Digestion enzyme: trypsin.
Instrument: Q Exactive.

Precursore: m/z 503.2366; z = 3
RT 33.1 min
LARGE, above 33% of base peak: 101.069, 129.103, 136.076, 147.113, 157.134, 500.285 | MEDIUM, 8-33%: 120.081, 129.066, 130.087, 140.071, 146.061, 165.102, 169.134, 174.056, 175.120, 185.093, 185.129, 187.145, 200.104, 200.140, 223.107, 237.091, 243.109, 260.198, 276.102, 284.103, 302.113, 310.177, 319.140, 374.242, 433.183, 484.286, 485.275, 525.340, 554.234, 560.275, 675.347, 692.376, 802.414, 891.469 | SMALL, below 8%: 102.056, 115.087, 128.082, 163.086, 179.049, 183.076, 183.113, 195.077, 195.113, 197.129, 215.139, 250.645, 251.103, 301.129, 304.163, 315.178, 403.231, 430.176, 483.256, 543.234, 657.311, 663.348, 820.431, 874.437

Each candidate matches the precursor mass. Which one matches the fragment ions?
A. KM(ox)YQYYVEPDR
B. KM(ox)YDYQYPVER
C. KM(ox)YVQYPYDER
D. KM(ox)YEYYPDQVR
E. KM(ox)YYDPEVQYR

Option B: KM(ox)YDYQYPVER. The matched b and y ions number 1 for A, 7 for B, 2 for C, 1 for D and 1 for E.

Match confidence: 99%
Assignments: 175.120 = y1+ +R; 304.163 = y2+ +E; 403.231 = y3+ +V; 500.285 = y4+ +P; 250.645 = y4++; 663.348 = y5+ +Y; 554.234 = b4+; 483.256 = y4-NH3+; 102.056 = E immonium; 136.076 = Y immonium